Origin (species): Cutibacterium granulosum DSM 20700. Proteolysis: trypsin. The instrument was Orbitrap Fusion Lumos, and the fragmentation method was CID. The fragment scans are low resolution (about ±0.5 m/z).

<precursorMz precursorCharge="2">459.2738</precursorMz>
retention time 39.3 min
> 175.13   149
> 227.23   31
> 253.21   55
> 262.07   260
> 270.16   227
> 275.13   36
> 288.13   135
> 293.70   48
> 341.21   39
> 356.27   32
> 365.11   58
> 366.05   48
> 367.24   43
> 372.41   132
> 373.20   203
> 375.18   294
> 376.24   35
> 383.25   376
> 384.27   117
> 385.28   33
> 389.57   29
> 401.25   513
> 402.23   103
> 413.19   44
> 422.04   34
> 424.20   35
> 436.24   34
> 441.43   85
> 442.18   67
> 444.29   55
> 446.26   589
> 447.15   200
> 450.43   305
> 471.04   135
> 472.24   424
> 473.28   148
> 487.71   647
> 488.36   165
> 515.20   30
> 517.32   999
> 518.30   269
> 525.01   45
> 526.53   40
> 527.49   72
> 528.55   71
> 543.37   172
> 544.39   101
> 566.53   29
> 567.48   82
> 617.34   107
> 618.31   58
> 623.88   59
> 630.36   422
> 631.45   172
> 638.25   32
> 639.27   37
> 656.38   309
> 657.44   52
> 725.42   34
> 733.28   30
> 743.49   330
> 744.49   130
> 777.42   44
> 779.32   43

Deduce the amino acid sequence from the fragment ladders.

In neutral form, the 2+ precursor at m/z 459.2738 has a mass of 916.533 Da.

y ions, from the C-terminus, starting at water plus a proton (19.018):
y2 262.07: +243.05 = possibly D + K/Q, or E + N, or G + W, or R + S (order not shown)
y3 375.18: +113.11 = L/I
y4 446.26: +71.08 = A
y5 517.32: +71.06 = A
y6 630.36: +113.04 = L/I
y7 743.49: +113.13 = L/I
What remains between the final y ion and the whole peptide (MH+)? 174.05 = tentatively S + S

Start at 1.007 (a proton) and follow the b series from the N-terminus:
b 288.13: +287.12 = possibly M + R, or T + W (order not shown)
b 401.25: +113.12 = L/I
b 472.24: +70.99 = A
b 543.37: +71.13 = A
b 656.38: +113.01 = L/I
Whole peptide (MH+, less water) minus the last b ion: 243.15 = possibly D + K/Q, or E + N, or G + W, or R + S (order not shown)

From these steps alone: [174.05 Da]LLAAL[243.05 Da]. L = Leu or Ile.

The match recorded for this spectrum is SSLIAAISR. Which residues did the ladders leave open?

174.05 Da is SS, whose residues add up to 174.064.
243.05 Da is SR, whose residues add up to 243.133.
Peptide mass: 916.534 Da (calculated).

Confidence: 0.99
Peaks accounted for: 262.07 -> y2, 375.18 -> y3, 446.26 -> y4, 517.32 -> y5, 630.36 -> y6, 743.49 -> y7, 372.41 -> y7++, 288.13 -> b3, 401.25 -> b4, 472.24 -> b5, 543.37 -> b6, 656.38 -> b7, 270.16 -> b3-H2O, 383.25 -> b4-H2O, 373.20 -> a4, 444.29 -> a5, 175.13 -> y1 or b2, 450.43 -> prec-H2O++, 376.24 -> y3 iso1, 384.27 -> b4-H2O iso1, 402.23 -> b4 iso1, 447.15 -> y4 iso1, 473.28 -> b5 iso1, 518.30 -> y5 iso1, 631.45 -> y6 iso1, 657.44 -> b7 iso1, 744.49 -> y7 iso1